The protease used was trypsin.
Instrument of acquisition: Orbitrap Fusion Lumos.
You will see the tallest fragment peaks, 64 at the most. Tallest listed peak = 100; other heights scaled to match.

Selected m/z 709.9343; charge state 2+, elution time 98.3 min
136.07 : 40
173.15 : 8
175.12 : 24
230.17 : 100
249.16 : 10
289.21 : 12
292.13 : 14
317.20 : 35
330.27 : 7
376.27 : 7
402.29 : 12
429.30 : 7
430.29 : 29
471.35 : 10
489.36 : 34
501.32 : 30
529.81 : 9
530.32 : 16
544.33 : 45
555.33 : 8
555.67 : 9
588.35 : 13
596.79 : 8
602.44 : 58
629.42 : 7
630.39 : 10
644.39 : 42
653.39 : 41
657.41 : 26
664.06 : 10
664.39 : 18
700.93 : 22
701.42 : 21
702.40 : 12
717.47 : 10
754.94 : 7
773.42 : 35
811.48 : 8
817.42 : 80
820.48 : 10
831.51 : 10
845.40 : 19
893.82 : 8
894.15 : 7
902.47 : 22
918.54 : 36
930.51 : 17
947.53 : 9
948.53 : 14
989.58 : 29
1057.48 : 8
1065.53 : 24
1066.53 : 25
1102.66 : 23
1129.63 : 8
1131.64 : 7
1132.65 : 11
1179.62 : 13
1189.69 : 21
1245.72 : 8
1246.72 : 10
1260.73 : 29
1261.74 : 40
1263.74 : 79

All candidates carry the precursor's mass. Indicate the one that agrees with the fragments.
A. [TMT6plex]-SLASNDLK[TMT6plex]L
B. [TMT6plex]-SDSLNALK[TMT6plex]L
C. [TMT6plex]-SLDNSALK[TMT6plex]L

Answer: A

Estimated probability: 0.99
Marked peaks:
| m/z | ion |
|---|---|
| 489.36 | y2 |
| 602.44 | y3 |
| 717.47 | y4 |
| 831.51 | y5 |
| 918.54 | y6 |
| 989.58 | y7 |
| 1102.66 | y8 |
| 317.20 | b1 |
| 430.29 | b2 |
| 501.32 | b3 |
| 588.35 | b4 |
| 702.40 | b5 |
| 817.42 | b6 |
| 930.51 | b7 |
| 644.39 | b8++ |
| 471.35 | y2-H2O |
| 289.21 | a1 |
| 402.29 | a2 |
| 700.93 | p-H2O++ |
| 701.42 | p-NH3++ |
| 230.17 | cleaved tag |